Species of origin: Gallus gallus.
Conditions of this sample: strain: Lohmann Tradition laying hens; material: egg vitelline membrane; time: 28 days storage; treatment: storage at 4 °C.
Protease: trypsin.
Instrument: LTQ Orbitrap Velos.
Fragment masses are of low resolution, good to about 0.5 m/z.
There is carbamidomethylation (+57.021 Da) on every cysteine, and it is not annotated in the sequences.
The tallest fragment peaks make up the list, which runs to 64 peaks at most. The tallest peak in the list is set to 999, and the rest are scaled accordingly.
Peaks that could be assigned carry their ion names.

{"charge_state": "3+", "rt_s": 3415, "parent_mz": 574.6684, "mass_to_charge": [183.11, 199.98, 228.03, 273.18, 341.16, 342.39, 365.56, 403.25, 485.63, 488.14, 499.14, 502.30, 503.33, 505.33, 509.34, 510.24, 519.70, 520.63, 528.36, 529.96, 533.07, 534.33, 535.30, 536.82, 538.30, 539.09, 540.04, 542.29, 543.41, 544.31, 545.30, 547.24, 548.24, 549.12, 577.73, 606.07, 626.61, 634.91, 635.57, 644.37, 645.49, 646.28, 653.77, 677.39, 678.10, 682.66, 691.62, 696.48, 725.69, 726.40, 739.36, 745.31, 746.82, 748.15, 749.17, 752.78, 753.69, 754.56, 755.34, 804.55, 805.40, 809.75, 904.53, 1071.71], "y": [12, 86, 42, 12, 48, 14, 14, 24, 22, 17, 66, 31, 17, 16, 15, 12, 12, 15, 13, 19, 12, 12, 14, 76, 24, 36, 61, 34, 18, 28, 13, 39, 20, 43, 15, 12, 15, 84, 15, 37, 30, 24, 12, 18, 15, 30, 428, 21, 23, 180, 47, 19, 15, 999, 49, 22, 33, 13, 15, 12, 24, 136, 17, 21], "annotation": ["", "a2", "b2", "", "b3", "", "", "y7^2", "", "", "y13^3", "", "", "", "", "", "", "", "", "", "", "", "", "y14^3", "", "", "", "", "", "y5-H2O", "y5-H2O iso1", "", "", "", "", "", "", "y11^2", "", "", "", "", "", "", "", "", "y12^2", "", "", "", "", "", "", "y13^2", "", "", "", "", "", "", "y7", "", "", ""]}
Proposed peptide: NLLLNHIVKDQLSSK [secure]
Precursor mass error: -0.1 ppm
Matched intensity: 58%
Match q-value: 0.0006
Observed mass: 1720.983 Da